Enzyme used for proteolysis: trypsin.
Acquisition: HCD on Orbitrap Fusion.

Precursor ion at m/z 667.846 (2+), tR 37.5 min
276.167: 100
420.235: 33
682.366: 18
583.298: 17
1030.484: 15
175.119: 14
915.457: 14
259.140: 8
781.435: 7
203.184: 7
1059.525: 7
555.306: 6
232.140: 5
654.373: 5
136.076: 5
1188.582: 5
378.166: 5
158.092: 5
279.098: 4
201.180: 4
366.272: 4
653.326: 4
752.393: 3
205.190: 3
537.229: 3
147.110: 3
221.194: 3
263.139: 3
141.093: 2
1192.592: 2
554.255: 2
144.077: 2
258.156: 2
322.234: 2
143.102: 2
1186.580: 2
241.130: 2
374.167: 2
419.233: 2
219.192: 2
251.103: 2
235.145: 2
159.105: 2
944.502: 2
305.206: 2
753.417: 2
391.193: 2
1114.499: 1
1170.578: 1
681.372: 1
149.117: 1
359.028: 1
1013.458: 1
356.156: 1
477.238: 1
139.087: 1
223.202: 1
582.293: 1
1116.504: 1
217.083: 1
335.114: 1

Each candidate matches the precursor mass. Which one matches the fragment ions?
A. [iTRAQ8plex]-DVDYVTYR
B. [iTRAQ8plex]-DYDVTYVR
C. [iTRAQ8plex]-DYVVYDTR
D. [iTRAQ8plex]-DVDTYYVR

C, that is, [iTRAQ8plex]-DYVVYDTR. The number of matched b and y ions is 3 for A, 5 for B, 13 for C and 3 for D.

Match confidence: secure, 99%
Explained peaks: imm Y (136.076), y1-NH3 (158.092), y1 (175.119), DT internal (217.083), YV-CO internal (235.145), YD-CO internal (251.103), y2-H2O (258.156), y2-NH3 (259.140), YV internal (263.139), y2 (276.167), YD internal (279.098), y3-NH3 (374.167), VYD internal (378.166), y3 (391.193), b1 (420.235), VVYD internal (477.238), y4-NH3 (537.229), y4 (554.255), a2 (555.306), b2 (583.298), y5 (653.326), a3 (654.373), b3 (682.366), y6 (752.393), b4 (781.435), y7 (915.457), b5 (944.502), b6 (1059.525)